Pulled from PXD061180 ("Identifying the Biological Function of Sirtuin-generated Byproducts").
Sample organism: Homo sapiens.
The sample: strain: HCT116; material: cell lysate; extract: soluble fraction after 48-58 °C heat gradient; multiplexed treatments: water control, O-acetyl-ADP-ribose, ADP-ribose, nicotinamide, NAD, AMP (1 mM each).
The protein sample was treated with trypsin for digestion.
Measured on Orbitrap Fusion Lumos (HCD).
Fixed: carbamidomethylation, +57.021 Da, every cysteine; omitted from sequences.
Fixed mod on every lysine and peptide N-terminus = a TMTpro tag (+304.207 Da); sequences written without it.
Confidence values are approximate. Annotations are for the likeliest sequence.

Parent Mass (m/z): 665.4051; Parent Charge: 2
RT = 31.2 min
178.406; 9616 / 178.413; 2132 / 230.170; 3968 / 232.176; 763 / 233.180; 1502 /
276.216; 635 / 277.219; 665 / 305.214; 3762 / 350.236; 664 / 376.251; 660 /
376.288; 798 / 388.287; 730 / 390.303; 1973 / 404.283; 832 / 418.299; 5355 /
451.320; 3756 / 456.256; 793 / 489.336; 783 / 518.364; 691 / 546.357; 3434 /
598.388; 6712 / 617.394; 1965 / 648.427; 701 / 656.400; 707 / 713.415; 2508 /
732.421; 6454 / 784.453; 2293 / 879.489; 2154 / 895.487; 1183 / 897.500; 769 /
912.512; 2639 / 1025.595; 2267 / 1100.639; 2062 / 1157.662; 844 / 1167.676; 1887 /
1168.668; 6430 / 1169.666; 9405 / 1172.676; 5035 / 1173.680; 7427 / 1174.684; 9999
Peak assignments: 451.32 = y1, 598.39 = y2, 713.42 = y3, 784.45 = y4, 376.25 = b1, 489.34 = b2, 546.36 = b3, 617.39 = b4, 732.42 = b5, 879.49 = b6, 518.36 = a3, 656.40 = precursor-H2O^2, 305.21 = intact tag
Proposed sequence: ALGADFK
Confidence in the match: weak
Other candidates: VAAGEFK, very weak; ALGDAFK, very weak